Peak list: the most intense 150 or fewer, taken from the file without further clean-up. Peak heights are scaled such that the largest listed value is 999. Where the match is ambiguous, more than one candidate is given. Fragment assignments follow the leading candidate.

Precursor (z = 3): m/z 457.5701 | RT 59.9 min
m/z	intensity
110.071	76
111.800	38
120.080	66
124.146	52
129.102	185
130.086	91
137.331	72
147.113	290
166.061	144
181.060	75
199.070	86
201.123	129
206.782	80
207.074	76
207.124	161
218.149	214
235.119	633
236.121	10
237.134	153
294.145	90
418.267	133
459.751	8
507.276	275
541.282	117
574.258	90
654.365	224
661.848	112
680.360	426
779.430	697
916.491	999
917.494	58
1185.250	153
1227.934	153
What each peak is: 110.07: imm. H, 120.08: imm. F, 129.10: y1-H2O, 130.09: y1-NH3, 147.11: y1, 201.12: y2-NH3, 207.12: int. PH-CO, 218.15: y2, 235.12: int. PH, 236.12: int. PH iso1, 237.13: int. HV, 418.27: y4, 507.28: y9++, 574.26: b5-H2O, 680.36: y6, 779.43: y7, 916.49: y8, 917.49: y8 iso1
ID: EDIPHVFDSIAK (confidence 99%)
PTMs: none; Elemental formula: C62H95N15O20; Theoretical neutral mass: 1369.6878 Da; Precursor error: +0.5 ppm; Backbone bonds with an ion: 7 of 11; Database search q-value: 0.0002; Measured neutral mass: 1369.688 Da; Residues the ladder does not order: E1-I3, F7-D8, S9-I10

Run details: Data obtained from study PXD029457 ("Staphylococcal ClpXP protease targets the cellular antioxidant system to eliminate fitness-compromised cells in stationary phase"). The sample originates from Staphylococcus aureus. The enzyme used for digestion was trypsin. Instrument = Orbitrap Fusion Lumos.